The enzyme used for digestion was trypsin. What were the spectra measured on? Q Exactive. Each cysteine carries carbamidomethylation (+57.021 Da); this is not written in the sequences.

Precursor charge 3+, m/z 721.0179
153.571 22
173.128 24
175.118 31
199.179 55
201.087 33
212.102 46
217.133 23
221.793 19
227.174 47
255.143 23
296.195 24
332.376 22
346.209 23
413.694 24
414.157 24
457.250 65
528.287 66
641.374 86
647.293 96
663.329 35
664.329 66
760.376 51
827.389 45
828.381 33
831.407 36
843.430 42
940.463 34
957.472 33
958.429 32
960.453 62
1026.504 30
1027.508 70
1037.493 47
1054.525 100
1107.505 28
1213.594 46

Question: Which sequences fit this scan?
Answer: HGFSAFLAEFPNSDLAPNAR
Confidence in the match: very high

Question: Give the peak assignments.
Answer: y1 175.118; internal-AE 201.087; internal-PN 212.102; y4 457.250; y5 528.287; y6 641.374; b6 647.293; b7 760.376; b8 831.407; y8 843.430; y9 957.472; b9 960.453; y10-NH3 1037.493; y10 1054.525

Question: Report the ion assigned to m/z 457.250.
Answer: The peak at m/z 457.250 is y4: the last 4 residues (PNAR), charge 1+.

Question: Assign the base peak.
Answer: For m/z 1054.525, the assignment is y10: the last 10 residues (PNSDLAPNAR), charge 1+.